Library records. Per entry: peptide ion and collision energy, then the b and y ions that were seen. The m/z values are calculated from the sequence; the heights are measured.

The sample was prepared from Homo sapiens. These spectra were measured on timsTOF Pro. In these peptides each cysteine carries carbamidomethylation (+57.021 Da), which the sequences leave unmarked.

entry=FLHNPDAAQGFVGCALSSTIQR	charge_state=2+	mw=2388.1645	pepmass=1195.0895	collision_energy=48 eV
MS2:
303.178  26 y2
398.219  32 b3
416.262  13 y3
512.262  100 b4
517.309  13 y4
604.341  10 y5
609.314  12 b5
691.373  7 y6
724.341  13 b6
795.378  10 b7
804.457  11 y7
866.416  16 b8
875.495  26 y8
994.474  12 b9
1035.525  6 y9
1051.496  6 b10
1092.547  23 y10
1191.615  13 y11
1198.564  3 b11
1297.632  10 b12
1338.683  12 y12
1354.654  4 b13
1395.705  12 y13
1514.685  8 b14
1523.764  8 y14
1585.722  7 b15
1594.801  8 y15
1665.838  1 y16

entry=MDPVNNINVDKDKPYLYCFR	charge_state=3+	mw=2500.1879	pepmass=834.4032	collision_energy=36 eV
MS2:
247.075  46 b2
344.127  32 b3
443.196  27 b4
482.218  47 y3
509.744  58 y7 2+
557.239  31 b5
573.792  33 y8 2+
645.281  46 y4
671.282  38 b6
695.353  66 y10 2+
742.364  21 b13 2+
752.866  90 y11 2+
758.365  11 y5
784.366  17 b7
802.401  31 y12 2+
859.422  41 y13 2+
898.409  20 b8
915.964  40 y14 2+
921.429  11 y6
972.985  24 y15 2+
997.477  100 b9
1010.496  17 b17 2+
1018.482  26 y7
1030.007  27 y16 2+
1079.541  23 y17 2+
1112.504  19 b10
1128.068  40 y18 2+
1185.581  29 y19 2+
1389.698  19 y10

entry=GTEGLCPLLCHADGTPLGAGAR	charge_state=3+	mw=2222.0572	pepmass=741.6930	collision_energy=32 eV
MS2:
345.140  46 b4
431.236  29 y5
561.786  33 y12 2+
618.255  39 b6
641.373  33 y7
641.802  45 y13 2+
741.329  41 b14 2+
799.442  55 y9
803.412  100 y16 2+
828.392  4 b8
883.427  46 y17 2+
914.469  28 y10
925.432  4 b18 2+
939.969  60 y18 2+
968.480  93 y19 2+
985.506  25 y11
1033.001  43 y20 2+
1122.565  13 y12

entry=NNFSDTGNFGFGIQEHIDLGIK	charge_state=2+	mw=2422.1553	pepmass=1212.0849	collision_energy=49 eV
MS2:
376.162  44 b3
430.302  64 y4
545.329  44 y5
795.472  47 y7
924.515  46 y8
1054.422  6 b10
1371.596  100 b13

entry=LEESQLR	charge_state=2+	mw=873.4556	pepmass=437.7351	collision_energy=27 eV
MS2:
288.203  69 y2
416.262  84 y3
503.294  21 y4
632.336  61 y5
761.379  100 y6

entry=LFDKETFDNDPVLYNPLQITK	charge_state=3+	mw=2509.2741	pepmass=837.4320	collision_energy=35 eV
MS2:
261.160  47 b2
350.224  100 y6 2+
376.187  59 b3
441.224  60 b7 2+
489.303  46 y4
602.387  38 y5
633.324  35 b5
643.379  65 y11 2+
661.799  87 b11 2+
699.440  49 y6
700.893  63 y12 2+
711.333  61 b12 2+
734.372  62 b6
813.483  38 y7
815.428  49 y14 2+
849.406  82 b14 2+
976.546  37 y8
996.467  25 b8
1068.055  57 y18 2+
1089.630  12 y9
1188.699  45 y10
1225.537  52 b10
1285.751  39 y11
1421.658  24 b12
1514.821  47 y13

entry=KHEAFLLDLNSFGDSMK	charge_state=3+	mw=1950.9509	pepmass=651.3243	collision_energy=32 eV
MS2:
365.185  56 y3
420.242  100 b7 2+
477.756  87 b8 2+
537.234  57 y5
557.248  23 y10 2+
613.309  72 b5
670.332  67 y12 2+
684.302  52 y6
726.393  99 b6
771.334  70 y7
839.477  14 b7
885.377  60 y8
912.435  84 y16 2+
954.504  27 b8
998.461  33 y9
1067.588  47 b9

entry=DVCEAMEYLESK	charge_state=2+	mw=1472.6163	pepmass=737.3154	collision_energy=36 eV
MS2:
215.103  40 b2
375.133  92 b3
476.271  23 y4
504.176  56 b4
575.213  73 b5
639.335  58 y5
706.253  23 b6
768.377  39 y6
899.418  71 y7
970.455  55 y8
998.359  49 b8
1099.498  15 y9
1259.528  100 y10